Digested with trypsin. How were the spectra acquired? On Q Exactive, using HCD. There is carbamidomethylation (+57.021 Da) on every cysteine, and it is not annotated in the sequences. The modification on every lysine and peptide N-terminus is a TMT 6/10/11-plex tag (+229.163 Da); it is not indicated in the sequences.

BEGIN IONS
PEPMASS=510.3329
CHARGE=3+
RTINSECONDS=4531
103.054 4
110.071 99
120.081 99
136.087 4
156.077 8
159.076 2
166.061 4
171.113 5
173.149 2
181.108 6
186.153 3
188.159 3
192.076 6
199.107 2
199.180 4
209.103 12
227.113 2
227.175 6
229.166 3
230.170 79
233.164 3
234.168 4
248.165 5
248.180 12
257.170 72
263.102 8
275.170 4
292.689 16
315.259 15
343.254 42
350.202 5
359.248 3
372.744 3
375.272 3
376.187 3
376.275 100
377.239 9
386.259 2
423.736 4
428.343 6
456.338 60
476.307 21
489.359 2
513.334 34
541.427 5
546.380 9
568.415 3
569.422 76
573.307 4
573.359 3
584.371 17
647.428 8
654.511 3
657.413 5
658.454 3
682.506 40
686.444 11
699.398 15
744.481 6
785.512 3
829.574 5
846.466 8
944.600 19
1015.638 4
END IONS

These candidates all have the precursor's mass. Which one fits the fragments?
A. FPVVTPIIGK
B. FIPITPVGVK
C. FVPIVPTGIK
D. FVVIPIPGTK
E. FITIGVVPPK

C, namely FVPIVPTGIK. b and y ions matched: 4 for A, 2 for B, 11 for C, 6 for D and 2 for E.

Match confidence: 99%
Fragment annotation:
immonium F 120.081
intact tag 230.170
y1-NH3 359.248
y5++ 372.744
y1 376.275
b1 377.239
b2 476.307
y2 489.359
y3 546.380
b3 573.359
y4 647.428
b4 686.444
y5 744.481
b5 785.512